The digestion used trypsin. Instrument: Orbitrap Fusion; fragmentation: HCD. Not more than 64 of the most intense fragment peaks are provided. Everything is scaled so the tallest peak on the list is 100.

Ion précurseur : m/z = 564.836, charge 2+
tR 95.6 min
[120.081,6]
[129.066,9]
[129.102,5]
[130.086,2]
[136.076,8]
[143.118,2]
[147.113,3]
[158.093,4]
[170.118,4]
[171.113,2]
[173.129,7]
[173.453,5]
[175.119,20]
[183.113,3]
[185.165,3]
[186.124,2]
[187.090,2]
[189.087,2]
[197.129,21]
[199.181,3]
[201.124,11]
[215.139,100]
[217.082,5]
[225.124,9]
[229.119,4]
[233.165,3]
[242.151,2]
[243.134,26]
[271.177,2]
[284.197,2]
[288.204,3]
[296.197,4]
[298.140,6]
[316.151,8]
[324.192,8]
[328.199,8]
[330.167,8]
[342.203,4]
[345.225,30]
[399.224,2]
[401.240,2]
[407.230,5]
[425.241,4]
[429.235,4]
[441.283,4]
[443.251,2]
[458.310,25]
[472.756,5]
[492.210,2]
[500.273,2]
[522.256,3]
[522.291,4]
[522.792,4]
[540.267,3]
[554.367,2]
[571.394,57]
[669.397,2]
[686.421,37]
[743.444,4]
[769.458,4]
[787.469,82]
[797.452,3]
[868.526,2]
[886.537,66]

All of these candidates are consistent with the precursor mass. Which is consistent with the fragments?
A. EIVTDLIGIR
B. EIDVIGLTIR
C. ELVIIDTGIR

The answer is A.

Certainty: 99%
Identified fragments: 143.118 = internal IG-28, 158.093 = y1-17, 171.113 = internal IG, 173.129 = internal VT-28, 175.119 = y1, 183.113 = internal VT-18, 189.087 = internal TD-28, 201.124 = internal VT, 215.139 = a2, 217.082 = internal TD, 225.124 = b2-18, 229.119 = internal DL, 243.134 = b2, 271.177 = y2-17, 284.197 = internal LIG, 288.204 = y2, 298.140 = internal VTD-18, 316.151 = internal VTD, 324.192 = b3-18, 328.199 = y3-17, 330.167 = internal TDL, 342.203 = b3, 345.225 = y3, 399.224 = internal DLIG, 425.241 = b4-18, 429.235 = internal IVTD, 441.283 = y4-17, 443.251 = b4, 458.310 = y4, 540.267 = b5-18, 554.367 = y5-17, 571.394 = y5, 669.397 = y6-17, 686.421 = y6, 769.458 = y7-18, 787.469 = y7, 868.526 = y8-18, 886.537 = y8